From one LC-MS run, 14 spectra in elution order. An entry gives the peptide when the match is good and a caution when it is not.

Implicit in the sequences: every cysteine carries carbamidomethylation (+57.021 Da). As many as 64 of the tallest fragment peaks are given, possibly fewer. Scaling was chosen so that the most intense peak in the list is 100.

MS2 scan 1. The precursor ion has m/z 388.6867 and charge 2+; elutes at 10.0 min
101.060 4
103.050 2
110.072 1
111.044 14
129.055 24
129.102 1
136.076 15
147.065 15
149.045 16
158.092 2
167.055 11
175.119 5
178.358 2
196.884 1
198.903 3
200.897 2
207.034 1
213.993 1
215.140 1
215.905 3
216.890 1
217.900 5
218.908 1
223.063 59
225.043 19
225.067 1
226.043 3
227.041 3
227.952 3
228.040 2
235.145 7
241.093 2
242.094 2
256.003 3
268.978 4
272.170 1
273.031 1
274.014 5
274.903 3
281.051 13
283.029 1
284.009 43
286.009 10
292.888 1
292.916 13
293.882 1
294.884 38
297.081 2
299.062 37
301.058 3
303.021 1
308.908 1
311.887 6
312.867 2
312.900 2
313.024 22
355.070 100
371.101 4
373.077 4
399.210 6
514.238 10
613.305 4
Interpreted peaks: -
Call: unassigned

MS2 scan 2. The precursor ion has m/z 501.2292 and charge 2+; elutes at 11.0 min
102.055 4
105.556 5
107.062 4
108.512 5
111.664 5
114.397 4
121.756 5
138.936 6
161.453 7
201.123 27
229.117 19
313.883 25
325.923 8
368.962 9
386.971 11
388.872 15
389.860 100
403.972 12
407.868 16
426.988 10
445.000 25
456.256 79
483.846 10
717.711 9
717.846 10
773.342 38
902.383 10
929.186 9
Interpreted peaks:
456.26: y4
773.34: y7
902.38: y8
229.12: b2
201.12: a2
102.06: imm E
Call: VESDDPPSR
Confidence: medium

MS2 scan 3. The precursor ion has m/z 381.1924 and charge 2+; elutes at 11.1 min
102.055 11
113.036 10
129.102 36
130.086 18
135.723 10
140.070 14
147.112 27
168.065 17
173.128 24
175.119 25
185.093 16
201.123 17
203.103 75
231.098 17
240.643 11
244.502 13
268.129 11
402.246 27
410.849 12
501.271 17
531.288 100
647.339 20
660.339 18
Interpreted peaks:
147.11: y1
660.34: y6
203.10: b2
129.10: y1-H2O
130.09: y1-NH3
185.09: b2-H2O
Call: TTPSNNK
Confidence: medium

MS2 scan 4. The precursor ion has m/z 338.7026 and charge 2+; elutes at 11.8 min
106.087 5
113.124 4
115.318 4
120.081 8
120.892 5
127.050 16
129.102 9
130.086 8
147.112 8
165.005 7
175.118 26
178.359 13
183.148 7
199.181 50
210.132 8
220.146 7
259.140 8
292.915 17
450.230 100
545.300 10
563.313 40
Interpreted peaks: -
Call: unidentified

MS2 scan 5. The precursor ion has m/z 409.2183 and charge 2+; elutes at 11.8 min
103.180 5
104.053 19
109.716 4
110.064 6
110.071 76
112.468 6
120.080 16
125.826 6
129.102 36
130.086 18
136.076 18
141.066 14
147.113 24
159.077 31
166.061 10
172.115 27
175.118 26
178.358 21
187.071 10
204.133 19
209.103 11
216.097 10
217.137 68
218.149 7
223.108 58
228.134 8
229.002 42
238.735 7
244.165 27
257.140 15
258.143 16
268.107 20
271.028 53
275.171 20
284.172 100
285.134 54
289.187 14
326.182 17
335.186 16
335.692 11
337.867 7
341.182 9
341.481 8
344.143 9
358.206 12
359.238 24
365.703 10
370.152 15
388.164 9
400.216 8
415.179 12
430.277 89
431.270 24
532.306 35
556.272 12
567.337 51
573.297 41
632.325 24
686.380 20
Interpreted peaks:
175.12: y1
359.24: y3
430.28: y4
567.34: y5
284.17: y5++
365.70: y6++
388.16: b3
370.15: b3-H2O
223.11: a2
400.22: prec-H2O++
110.07: imm H
136.08: imm Y
Call: SYHALAR
Confidence: medium

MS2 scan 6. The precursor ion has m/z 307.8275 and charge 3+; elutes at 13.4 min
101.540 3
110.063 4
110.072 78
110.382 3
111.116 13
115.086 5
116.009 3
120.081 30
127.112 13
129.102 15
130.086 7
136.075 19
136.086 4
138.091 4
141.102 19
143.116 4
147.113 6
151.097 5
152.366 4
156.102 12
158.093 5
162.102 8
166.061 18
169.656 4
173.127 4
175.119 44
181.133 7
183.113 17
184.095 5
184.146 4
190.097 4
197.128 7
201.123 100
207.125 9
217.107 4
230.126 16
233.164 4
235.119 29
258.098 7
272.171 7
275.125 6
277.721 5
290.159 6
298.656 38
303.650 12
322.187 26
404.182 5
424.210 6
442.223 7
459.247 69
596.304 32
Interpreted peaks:
175.12: y1
322.19: y2
459.25: y3
230.13: y3++
596.30: y4
298.66: y4++
158.09: y1-NH3
442.22: y3-NH3
201.12: a2
207.13: PH-CO internal
235.12: PH internal
275.13: HH internal
110.07: imm H
120.08: imm F
Call: DLPHHFR
Confidence: medium

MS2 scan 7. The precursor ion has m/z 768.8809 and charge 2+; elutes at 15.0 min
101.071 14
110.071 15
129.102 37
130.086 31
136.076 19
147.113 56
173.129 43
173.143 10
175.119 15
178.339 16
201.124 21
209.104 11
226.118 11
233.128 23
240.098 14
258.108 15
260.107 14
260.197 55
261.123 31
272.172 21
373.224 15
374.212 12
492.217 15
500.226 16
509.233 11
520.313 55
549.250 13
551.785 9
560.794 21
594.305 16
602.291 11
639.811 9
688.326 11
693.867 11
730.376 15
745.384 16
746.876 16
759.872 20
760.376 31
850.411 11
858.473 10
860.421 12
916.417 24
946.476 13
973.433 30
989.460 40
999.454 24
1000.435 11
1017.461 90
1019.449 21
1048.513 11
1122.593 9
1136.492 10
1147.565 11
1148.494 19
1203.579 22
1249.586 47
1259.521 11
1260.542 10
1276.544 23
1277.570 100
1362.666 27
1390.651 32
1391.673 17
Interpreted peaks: -
Call: unassigned

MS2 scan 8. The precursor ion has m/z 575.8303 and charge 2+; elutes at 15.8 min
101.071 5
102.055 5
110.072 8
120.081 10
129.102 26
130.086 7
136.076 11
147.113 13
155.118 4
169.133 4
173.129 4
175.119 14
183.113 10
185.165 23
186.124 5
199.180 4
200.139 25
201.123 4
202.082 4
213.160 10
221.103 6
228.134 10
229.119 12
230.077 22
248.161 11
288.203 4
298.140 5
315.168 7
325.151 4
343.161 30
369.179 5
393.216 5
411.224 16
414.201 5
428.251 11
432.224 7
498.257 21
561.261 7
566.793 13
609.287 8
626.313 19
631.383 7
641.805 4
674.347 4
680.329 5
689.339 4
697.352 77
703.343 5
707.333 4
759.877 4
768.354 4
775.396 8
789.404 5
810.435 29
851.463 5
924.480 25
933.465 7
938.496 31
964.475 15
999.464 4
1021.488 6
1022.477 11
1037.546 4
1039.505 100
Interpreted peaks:
147.11: y1
631.38: y7
851.46: y9
938.50: y10
213.16: b2
129.10: y1-H2O
130.09: y1-NH3
185.17: a2
136.08: imm Y
Call: IVSGYGGTVAVK
Confidence: medium
Likely co-fragmented peptide: IDNIAQSYTK (2+, m/z 576.80): b2 229.12, y2 248.16, b3 343.16, y3 411.22, y4 498.26, y5 626.31, y6 697.35, y7 810.44, y8 924.48, y9 1039.51

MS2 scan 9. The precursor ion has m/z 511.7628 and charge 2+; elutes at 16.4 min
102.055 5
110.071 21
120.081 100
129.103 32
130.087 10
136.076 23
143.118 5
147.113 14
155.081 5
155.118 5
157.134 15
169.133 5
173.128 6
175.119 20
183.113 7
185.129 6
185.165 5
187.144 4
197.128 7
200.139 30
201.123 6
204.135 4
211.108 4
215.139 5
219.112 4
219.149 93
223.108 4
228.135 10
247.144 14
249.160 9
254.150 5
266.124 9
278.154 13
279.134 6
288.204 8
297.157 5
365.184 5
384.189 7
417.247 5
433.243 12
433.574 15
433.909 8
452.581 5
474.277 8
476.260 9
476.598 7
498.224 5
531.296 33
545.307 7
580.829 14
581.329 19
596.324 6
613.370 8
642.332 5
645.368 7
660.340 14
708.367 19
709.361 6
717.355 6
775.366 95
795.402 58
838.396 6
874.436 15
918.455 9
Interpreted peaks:
175.12: y1
288.20: y2
417.25: y3
545.31: y4
708.37: y5
795.40: y6
228.14: b2
211.11: b2-NH3
297.16: b3-H2O
200.14: a2
102.06: imm E
136.08: imm Y
Call: NLSYQEIR
Confidence: fairly high
Monoisotopic mass: 1021.5193 Da; Matched intensity: 21%; Source protein: GmrSD restriction endonucleases N-terminal domain-containing protein (VC_A0199, Q9KMW7); Protein's organism: Vibrio cholerae

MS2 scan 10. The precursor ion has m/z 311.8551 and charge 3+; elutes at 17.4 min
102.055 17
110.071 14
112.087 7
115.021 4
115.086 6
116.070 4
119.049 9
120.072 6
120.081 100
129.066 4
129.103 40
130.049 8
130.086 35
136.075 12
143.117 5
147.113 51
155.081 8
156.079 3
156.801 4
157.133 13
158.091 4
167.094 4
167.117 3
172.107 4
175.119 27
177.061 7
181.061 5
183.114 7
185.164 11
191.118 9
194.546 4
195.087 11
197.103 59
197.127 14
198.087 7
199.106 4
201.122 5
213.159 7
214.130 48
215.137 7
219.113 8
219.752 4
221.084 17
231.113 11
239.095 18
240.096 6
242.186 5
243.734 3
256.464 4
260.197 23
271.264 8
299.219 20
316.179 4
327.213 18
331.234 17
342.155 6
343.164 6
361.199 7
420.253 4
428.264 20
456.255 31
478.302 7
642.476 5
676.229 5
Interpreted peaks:
147.11: y1
260.20: y2
331.23: y3
478.30: y4
214.13: b2
327.21: b3
456.26: b4
129.10: y1-H2O
130.09: y1-NH3
242.19: y2-H2O
197.10: b2-NH3
299.22: a3
428.26: a4
191.12: FA-CO internal
219.11: FA internal
102.06: imm E
112.09: imm R-NH3
120.08: imm F
Call: GRIEFALK
Confidence: fairly high
Monoisotopic mass: 932.5444 Da; Matched intensity: 60%; Source protein: Uncharacterized protein (VC_1492, Q9KRZ1); Protein's organism: Vibrio cholerae

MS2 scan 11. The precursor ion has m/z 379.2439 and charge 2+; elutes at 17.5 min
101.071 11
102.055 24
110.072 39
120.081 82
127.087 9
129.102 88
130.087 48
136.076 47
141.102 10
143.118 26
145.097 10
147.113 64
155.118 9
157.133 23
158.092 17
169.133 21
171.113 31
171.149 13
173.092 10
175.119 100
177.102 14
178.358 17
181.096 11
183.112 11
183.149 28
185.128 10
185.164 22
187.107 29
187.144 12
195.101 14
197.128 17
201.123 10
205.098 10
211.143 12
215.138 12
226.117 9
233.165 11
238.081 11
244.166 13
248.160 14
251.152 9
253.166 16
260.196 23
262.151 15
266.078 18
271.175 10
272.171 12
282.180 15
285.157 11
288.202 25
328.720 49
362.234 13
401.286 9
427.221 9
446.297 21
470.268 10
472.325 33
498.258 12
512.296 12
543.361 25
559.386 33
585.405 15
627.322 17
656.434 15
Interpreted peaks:
147.11: y1
260.20: y2
446.30: y4
559.39: y5
656.43: y6
328.72: y6++
129.10: y1-H2O
130.09: y1-NH3
215.14: y4-NH3++
181.10: b2-H2O
171.11: a2
Call: TPLSVLK
Confidence: fairly high
Monoisotopic mass: 756.4745 Da; Matched intensity: 28%; Source protein: histidine kinase (VC_1639, Q9KRK1); Protein's organism: Vibrio cholerae

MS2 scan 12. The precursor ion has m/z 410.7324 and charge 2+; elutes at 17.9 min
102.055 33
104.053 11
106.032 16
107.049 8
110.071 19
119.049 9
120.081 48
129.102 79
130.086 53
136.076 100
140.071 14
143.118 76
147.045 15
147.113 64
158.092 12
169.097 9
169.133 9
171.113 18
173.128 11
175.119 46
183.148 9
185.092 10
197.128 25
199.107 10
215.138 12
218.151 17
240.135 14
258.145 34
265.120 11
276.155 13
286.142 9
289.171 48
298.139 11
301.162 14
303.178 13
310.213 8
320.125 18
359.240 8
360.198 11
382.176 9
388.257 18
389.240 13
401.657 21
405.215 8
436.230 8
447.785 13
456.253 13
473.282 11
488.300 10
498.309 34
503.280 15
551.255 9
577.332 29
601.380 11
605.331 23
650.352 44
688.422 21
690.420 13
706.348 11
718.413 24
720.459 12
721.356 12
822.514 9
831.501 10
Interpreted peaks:
147.11: y1
218.15: y2
388.26: y4
503.28: y5
650.35: y6
171.11: b2
129.10: y1-H2O
130.09: y1-NH3
143.12: a2
286.14: DGL internal
320.13: FDG internal
120.08: imm F
Call: AVFDGLAK
Confidence: medium
Competing matches: LGFQVEK - very low
More than one peptide fits the precursor and some of the fragments.

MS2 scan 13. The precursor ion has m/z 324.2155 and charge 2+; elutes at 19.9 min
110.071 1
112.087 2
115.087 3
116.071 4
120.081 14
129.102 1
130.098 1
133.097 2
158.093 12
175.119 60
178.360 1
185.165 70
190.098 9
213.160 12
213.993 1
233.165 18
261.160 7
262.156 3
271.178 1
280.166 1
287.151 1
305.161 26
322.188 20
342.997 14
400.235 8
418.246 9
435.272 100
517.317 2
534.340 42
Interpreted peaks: -
Call: unassigned

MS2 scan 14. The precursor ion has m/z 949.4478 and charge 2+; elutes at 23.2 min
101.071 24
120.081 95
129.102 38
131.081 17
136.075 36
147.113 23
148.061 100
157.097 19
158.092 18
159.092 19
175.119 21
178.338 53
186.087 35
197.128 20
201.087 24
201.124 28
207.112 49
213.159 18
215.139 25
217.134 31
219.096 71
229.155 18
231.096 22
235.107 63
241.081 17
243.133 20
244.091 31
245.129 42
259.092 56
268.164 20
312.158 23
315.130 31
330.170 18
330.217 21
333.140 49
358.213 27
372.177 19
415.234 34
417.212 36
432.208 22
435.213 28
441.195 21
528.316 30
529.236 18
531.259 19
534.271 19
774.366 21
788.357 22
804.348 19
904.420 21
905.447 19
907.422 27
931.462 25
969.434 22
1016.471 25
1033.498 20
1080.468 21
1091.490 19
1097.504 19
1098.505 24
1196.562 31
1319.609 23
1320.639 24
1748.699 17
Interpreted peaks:
148.06: y1
219.10: y2
333.14: y4
432.21: y5
235.11: b2
1091.49: b10
1319.61: b12
201.09: y2-H2O
315.13: y4-H2O
417.21: b4-H2O
774.37: b7-NH3
207.11: a2
186.09: GGA internal
101.07: imm Q
120.08: imm F
136.08: imm Y
Call: AYVTLNEGQDLDFVGGAE
Confidence: fairly high
Monoisotopic mass: 1896.8741 Da; Matched intensity: 37%; Source protein: Large ribosomal subunit protein uL23 (rplW, Q9KNY6); Protein's organism: Vibrio cholerae

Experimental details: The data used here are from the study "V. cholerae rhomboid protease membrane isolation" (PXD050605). The sample was prepared from Vibrio cholerae O1 biovar El Tor str. N16961. Cells lysed by French Press, membranes pelleted by ultracentrifugation, SDS-PAGE gel cut into 10 bands, in-gel trypsin digestion, nanoLC-MS/MS on Orbitrap Fusion Lumos, data-dependent acquisition. Experimental condition: strain: N16961; material: membrane fraction; fraction: gel band 10. Proteolysis: trypsin. Mass spectrometer used: Orbitrap Fusion Lumos.